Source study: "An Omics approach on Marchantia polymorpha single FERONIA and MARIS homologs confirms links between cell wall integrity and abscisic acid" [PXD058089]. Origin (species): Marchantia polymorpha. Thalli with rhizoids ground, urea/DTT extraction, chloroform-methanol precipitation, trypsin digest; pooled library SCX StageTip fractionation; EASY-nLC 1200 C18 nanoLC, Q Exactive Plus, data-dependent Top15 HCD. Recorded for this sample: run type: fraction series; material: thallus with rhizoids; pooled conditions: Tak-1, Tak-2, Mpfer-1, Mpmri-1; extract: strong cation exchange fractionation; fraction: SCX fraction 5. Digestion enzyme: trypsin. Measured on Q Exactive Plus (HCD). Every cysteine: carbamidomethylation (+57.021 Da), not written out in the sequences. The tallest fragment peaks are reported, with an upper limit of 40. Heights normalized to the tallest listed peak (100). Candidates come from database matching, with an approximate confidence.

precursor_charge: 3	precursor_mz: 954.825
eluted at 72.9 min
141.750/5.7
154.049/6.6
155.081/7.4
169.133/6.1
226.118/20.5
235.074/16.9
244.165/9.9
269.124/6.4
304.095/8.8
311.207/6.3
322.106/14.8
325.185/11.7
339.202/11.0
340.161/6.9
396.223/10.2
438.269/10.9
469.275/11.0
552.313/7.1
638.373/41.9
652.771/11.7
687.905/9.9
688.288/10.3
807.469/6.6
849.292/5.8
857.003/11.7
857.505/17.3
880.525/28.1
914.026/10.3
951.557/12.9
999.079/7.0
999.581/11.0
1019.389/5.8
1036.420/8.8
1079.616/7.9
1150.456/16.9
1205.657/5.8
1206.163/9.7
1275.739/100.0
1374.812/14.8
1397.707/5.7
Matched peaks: y2 at 244.165, y4 at 469.275, y8 at 880.525, y9 at 951.557, y10 at 1079.616, y12 at 1275.739, y12(2+) at 638.373, y13 at 1374.812, y13(2+) at 687.905, y17(2+) at 857.003, y18(2+) at 914.026, y20(2+) at 999.079, y25(2+) at 1205.657, b2 at 235.074, b3 at 322.106, b11 at 1036.420, b12 at 1150.456, b3-H2O at 304.095, b9-NH3 at 849.292, b11-NH3 at 1019.389, internal PG at 155.081, internal PQ at 226.118, internal NPG at 269.124, internal PVQ at 325.185, internal PGAI at 339.202, internal NPGA at 340.161, internal PVQA at 396.223, internal PGAIV at 438.269, y17(2+) 13C at 857.505, y20(2+) 13C at 999.581, y25(2+) 13C at 1206.163
Match: SM(+15.99)SMGGNNAAVNPGAIVPVQAPVSKPQPK
How sure: strong, 90%
Modified residues: oxidation on M2
Elemental formula: C122H204N36O39S2
Calculated monoisotopic mass: 2861.4528 Da
Explained intensity: 88%
Backbone bonds with an ion: 13 of 28
Observed mass: 2861.453 Da